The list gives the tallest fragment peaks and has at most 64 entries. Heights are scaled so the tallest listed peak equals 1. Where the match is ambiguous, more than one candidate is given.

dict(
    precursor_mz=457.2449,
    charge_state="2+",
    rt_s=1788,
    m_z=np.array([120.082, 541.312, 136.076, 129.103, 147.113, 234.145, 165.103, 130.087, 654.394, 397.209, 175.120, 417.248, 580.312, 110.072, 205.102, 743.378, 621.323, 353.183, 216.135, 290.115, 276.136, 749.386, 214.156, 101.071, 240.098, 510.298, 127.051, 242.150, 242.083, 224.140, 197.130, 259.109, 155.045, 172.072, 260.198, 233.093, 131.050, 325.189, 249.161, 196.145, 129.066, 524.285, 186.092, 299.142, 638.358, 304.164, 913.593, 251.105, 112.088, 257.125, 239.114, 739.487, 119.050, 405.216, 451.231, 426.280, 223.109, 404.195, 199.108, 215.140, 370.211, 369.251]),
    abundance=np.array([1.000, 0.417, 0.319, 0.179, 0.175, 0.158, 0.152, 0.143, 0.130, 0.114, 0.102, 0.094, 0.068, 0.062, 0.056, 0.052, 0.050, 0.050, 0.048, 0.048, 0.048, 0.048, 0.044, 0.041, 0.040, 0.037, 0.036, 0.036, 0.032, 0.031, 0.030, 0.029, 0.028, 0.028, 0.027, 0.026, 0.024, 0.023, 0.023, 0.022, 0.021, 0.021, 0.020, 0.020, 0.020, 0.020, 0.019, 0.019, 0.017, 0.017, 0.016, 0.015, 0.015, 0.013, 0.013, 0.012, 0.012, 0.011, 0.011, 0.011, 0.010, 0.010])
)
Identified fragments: 101.07 (immonium Q), 120.08 (immonium F), 129.10 (y1-H2O), 130.09 (y1-NH3), 136.08 (immonium Y), 147.11 (y1), 214.16 (internal QL-CO), 216.14 (y2-H2O), 223.11 (internal YS-CO), 233.09 (internal YS-H2O), 234.15 (y2), 242.15 (internal QL), 251.11 (internal YS), 257.13 (internal QQ), 259.11 (b2-NH3), 276.14 (b2), 370.21 (internal QQL), 397.21 (y3), 404.20 (b3), 405.22 (internal QLY), 510.30 (y4), 621.32 (y5-NH3), 638.36 (y5), 749.39 (y6-NH3)
ID: FQQLYSK (confidence 99%)
Modifications: none | Error: +5.2 ppm | Share of listed intensity explained: 59% | Bond coverage: 5 of 6 | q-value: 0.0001

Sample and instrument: Protein cleavage by trypsin. Which instrument? Q Exactive.